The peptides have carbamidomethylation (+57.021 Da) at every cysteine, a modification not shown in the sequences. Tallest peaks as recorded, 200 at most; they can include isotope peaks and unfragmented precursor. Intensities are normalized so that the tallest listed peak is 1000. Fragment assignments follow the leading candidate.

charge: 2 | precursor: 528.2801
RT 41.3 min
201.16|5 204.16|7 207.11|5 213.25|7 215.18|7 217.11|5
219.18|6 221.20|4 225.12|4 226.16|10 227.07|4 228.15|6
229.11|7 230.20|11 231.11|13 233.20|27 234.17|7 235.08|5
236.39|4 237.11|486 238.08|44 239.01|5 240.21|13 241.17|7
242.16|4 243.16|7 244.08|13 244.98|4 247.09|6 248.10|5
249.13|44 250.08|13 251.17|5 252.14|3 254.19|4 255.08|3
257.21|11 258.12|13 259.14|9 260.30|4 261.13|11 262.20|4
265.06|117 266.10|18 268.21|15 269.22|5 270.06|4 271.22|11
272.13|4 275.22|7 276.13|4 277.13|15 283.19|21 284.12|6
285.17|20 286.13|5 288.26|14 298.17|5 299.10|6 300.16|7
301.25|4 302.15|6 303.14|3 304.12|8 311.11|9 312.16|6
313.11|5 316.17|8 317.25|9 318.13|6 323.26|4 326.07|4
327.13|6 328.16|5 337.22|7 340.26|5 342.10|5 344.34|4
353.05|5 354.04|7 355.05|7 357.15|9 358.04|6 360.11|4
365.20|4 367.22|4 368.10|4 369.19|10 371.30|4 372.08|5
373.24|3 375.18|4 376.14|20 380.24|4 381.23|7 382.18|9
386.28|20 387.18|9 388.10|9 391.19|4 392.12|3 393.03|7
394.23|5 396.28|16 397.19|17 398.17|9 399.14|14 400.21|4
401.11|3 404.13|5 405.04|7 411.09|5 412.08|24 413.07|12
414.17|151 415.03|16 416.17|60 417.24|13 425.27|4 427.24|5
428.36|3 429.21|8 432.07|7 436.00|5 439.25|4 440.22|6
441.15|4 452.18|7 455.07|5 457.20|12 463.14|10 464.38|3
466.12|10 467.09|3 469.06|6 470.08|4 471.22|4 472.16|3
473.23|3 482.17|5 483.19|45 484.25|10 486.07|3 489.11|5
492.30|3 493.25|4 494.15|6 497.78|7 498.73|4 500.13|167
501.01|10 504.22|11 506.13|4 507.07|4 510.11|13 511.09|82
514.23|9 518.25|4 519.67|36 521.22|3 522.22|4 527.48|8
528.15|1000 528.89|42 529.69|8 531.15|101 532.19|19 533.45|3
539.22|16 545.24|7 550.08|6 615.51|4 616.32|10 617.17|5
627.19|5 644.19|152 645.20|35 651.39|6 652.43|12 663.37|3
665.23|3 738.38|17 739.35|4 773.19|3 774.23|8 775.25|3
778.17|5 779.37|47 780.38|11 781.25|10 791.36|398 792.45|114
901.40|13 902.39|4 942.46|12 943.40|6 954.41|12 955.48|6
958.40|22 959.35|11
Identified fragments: 288.26 is y2 | 416.17 is y3 | 531.15 is y4 | 644.19 is y5 | 791.36 is y6 | 954.41 is y7 | 265.06 is b2 | 412.08 is b3 | 399.14 is y3-NH3 | 237.11 is a2 | 400.21 is y3-NH3 M+1 | 417.24 is y3 M+1 | 532.19 is y4 M+1 | 645.20 is y5 M+1 | 792.45 is y6 M+1 | 955.48 is y7 M+1
Peptide: TYFLDQIR (99%)
Mods: none | Chemical formula: C49H74N12O14 | Precursor error: +0.9 ppm | Cleavages seen: 6 of 7 | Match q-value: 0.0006 | From protein: Putative cysteine desulfurase NifS (nifS, P38033) | Residues: 267-274 | Stretches of unproven order: I7-R8

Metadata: The sample is from Bacillus subtilis subsp. subtilis NCIB 3610 = ATCC 6051 = DSM 10. Sample details: strain: NCIB 3610; material: pellicle biofilm cells; time: 32 h. Digestion of the proteins employed trypsin. The fragmentation method was HCD. Expect fragment mass errors of up to 0.5 m/z.